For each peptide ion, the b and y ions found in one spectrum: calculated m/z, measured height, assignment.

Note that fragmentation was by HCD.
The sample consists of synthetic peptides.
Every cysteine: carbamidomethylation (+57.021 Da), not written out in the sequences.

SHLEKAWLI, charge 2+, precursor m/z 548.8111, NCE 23
{132.102, 11.0}(y1) {225.098, 63.0}(b2) {245.186, 15.0}(y2) {338.182, 19.0}(b3) {426.722, 14.0}(b7++)
{467.225, 5.0}(b4) {483.264, 100.0}(b8++) {505.295, 11.0}(y8++) {666.357, 7.0}(b6) {759.440, 17.0}(y6)
{852.436, 15.0}(b7) {872.524, 49.0}(y7) {965.520, 14.0}(b8)

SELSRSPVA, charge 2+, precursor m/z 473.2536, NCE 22
{217.082, 89.0}(b2) {286.176, 9.0}(y3) {330.166, 15.0}(b3) {330.669, 3.0}(b6++) {373.208, 6.0}(y4)
{379.196, 41.0}(b7++) {417.198, 3.0}(b4) {428.730, 79.0}(b8++) {429.738, 2.0}(y8++) {529.309, 6.0}(y5)
{573.299, 7.0}(b5) {616.341, 50.0}(y6) {660.331, 17.0}(b6) {729.425, 100.0}(y7) {856.452, 12.0}(b8)

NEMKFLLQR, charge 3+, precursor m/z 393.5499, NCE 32
{175.119, 31.0}(y1) {208.634, 5.0}(y3++) {244.093, 7.0}(b2) {303.178, 82.0}(y2) {375.133, 4.0}(b3)
{402.758, 10.0}(y6++) {416.262, 100.0}(y3) {468.278, 2.0}(y7++) {529.346, 37.0}(y4) {650.297, 4.0}(b5)
{676.414, 55.0}(y5) {804.509, 8.0}(y6)

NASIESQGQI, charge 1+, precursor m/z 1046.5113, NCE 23
{317.182, 7.0}(y3) {386.203, 5.0}(b4) {445.241, 28.0}(y4) {515.246, 33.0}(b5) {532.273, 63.0}(y5)
{602.278, 15.0}(b6) {661.315, 56.0}(y6) {730.337, 63.0}(b7) {774.399, 17.0}(y7) {787.358, 34.0}(b8)
{861.431, 32.0}(y8) {915.417, 100.0}(b9)

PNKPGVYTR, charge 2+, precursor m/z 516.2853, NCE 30
{175.119, 2.0}(y1) {212.103, 24.0}(b2) {340.198, 10.0}(b3) {346.690, 2.0}(y6++) {410.737, 12.0}(y7++)
{439.230, 2.0}(y3) {467.759, 7.0}(y8++) {595.320, 5.0}(y5) {692.373, 100.0}(y6) {820.468, 12.0}(y7)
{934.510, 6.0}(y8)

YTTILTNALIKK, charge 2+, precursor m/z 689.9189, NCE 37
{147.113, 36.8}(y1) {265.118, 36.8}(b2) {275.208, 64.5}(y2) {366.166, 15.8}(b3) {388.292, 36.8}(y3)
{394.255, 2.6}(y7++) {450.797, 7.9}(y8++) {479.250, 5.3}(b4) {501.376, 22.4}(y4) {507.340, 3.9}(y9++)
{557.863, 2.6}(y10++) {572.413, 17.1}(y5) {592.334, 2.6}(b5) {608.387, 13.2}(y11++) {686.456, 26.3}(y6)
{693.382, 1.3}(b6) {787.504, 81.6}(y7) {878.462, 2.6}(b8) {900.588, 100.0}(y8) {991.546, 14.5}(b9)
{1013.672, 29.0}(y9) {1104.630, 10.5}(b10) {1114.719, 31.6}(y10) {1215.767, 6.6}(y11)

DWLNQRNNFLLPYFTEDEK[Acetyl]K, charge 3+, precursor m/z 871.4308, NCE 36
{147.113, 13.0}(y1) {302.114, 81.0}(b2) {317.218, 77.0}(y2) {446.261, 23.0}(y3) {521.247, 13.0}(b8++)
{529.241, 4.0}(b4) {561.288, 38.0}(y4) {594.781, 41.0}(b9++) {599.785, 15.0}(y9++) {651.323, 3.0}(b10++)
{690.330, 27.0}(y5) {791.378, 64.0}(y6) {813.400, 11.0}(b6) {927.443, 10.0}(b7) {938.447, 75.0}(y7)
{1041.486, 47.0}(b8) {1101.510, 35.0}(y8) {1188.554, 37.0}(b9) {1198.563, 100.0}(y9) {1301.639, 40.0}(b10)
{1311.647, 9.0}(y10) {1414.723, 29.0}(b11)

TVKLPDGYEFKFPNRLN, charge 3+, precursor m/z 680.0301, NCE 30
{133.061, 3.0}(y1) {201.123, 15.0}(b2) {270.181, 2.0}(b5++) {307.174, 2.0}(y5++) {329.218, 9.0}(b3)
{380.709, 3.0}(y6++) {442.302, 29.0}(b4) {444.756, 3.0}(y7++) {502.258, 1.0}(b9++) {516.289, 1.0}(y4)
{518.290, 6.0}(y8++) {613.342, 59.0}(y5) {654.382, 2.0}(b6) {692.854, 14.0}(y11++) {713.374, 2.0}(b12++)
{750.367, 4.0}(y12++) {760.410, 29.0}(y6) {798.894, 100.0}(y13++) {855.436, 30.0}(y14++) {888.505, 8.0}(y7)
{919.483, 28.0}(y15++) {1003.509, 3.0}(b9) {1035.573, 5.0}(y8) {1150.578, 3.0}(b10) {1164.616, 2.0}(y9)
{1384.701, 1.0}(y11)

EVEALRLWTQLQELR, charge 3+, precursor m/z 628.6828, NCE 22
{175.119, 4.0}(y1) {229.118, 19.0}(b2) {273.156, 4.0}(y4++) {288.203, 8.0}(y2) {329.698, 9.0}(y5++)
{358.161, 4.0}(b3) {393.727, 7.0}(y6++) {417.246, 15.0}(y3) {429.198, 2.0}(b4) {444.251, 11.0}(y7++)
{499.277, 1.0}(b8++) {537.291, 5.0}(y8++) {545.304, 47.0}(y4) {549.801, 3.0}(b9++) {593.833, 2.0}(y9++)
{613.830, 3.0}(b10++) {658.388, 41.0}(y5) {670.372, 2.0}(b11++) {671.883, 38.0}(y10++) {698.383, 1.0}(b6)
{728.425, 34.0}(y11++) {763.944, 42.0}(y12++) {786.447, 23.0}(y6) {811.467, 3.0}(b7) {828.465, 100.0}(y13++)
{877.999, 2.0}(y14++) {887.495, 22.0}(y7) {997.547, 2.0}(b8) {1073.574, 2.0}(y8) {1226.653, 1.0}(b10)

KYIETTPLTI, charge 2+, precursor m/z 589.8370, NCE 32
{132.102, 47.0}(y1) {233.150, 100.0}(y2) {292.166, 7.0}(b2) {405.250, 11.0}(b3) {417.224, 2.0}(b7++)
{443.286, 17.0}(y4) {524.290, 9.0}(b9++) {534.292, 8.0}(b4) {544.334, 3.0}(y5) {635.340, 9.0}(b5)
{736.388, 78.0}(b6) {833.440, 9.0}(b7) {946.524, 58.0}(b8) {1047.572, 13.0}(b9)

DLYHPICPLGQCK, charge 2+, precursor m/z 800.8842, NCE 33
{147.113, 7.0}(y1) {229.118, 11.0}(b2) {307.143, 27.0}(y2) {392.182, 4.0}(b3) {435.202, 4.0}(y3)
{450.208, 3.0}(b7++) {492.223, 23.0}(y4) {498.734, 1.0}(b8++) {529.241, 34.0}(b4) {536.768, 9.0}(y9++)
{605.308, 22.0}(y5) {626.293, 4.0}(b5) {686.829, 2.0}(y11++) {702.360, 44.0}(y6) {739.377, 7.0}(b6)
{743.371, 2.0}(y12++) {862.391, 26.0}(y7) {899.408, 13.0}(b7) {975.475, 9.0}(y8) {1072.528, 100.0}(y9)
{1109.545, 5.0}(b9) {1166.566, 5.0}(b10) {1209.587, 6.0}(y10) {1294.625, 5.0}(b11) {1372.650, 2.0}(y11)

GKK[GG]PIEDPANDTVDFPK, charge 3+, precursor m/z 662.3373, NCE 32
{147.113, 15.0}(y1) {186.124, 15.0}(b2) {244.166, 79.0}(y2) {319.703, 3.0}(b5++) {384.224, 5.0}(b6++)
{391.234, 47.0}(y3) {428.262, 62.0}(b3) {441.738, 17.0}(b7++) {490.264, 19.0}(b8++) {506.261, 35.0}(y4)
{525.314, 8.0}(b4) {525.783, 14.0}(b9++) {552.272, 49.0}(y10++) {582.804, 3.0}(b10++) {605.329, 24.0}(y5)
{638.398, 23.0}(b5) {640.318, 9.0}(b11++) {706.377, 47.0}(y6) {740.376, 2.0}(b13++) {767.441, 28.0}(b6)
{779.375, 2.0}(y14++) {821.404, 44.0}(y7) {882.468, 66.0}(b7) {935.447, 100.0}(y8) {979.521, 3.0}(b8)
{1006.484, 39.0}(y9) {1050.558, 13.0}(b9) {1103.537, 30.0}(y10) {1218.564, 6.0}(y11) {1347.606, 3.0}(y12)